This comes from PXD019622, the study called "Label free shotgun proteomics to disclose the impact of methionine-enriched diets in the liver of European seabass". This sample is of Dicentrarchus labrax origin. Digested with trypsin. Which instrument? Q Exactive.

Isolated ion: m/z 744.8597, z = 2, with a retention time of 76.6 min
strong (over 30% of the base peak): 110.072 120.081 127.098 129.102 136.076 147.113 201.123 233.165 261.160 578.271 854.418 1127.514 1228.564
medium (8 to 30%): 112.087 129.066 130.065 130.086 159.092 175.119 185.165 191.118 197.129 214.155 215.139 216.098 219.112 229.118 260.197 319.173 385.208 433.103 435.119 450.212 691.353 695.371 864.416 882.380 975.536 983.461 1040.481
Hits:
1. FITSGEYIQMSGR (0.99)
Precursor mass error: -2.0 ppm
Cleavages seen: 10 of 12
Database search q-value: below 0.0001
Species: Dicentrarchus labrax
Residues the ladder does not order: F1-I2, S11-G12
Annotation:
* 120.081 = Imm-F
* 233.165 = a_2
* 136.076 = Imm-Y
* 1228.564 = y_11
* 854.418 = y_7
* 261.160 = b_2
* 578.271 = y_5
* 1127.514 = y_10
* 691.353 = y_6
* 1040.481 = y_9
* 112.087 = Imm-R-NH3
* 175.119 = y_1
* 197.129 = IT-H2O internal
* 450.212 = y_4
* 319.173 = y_3
* 215.139 = IT internal
* 983.461 = y_8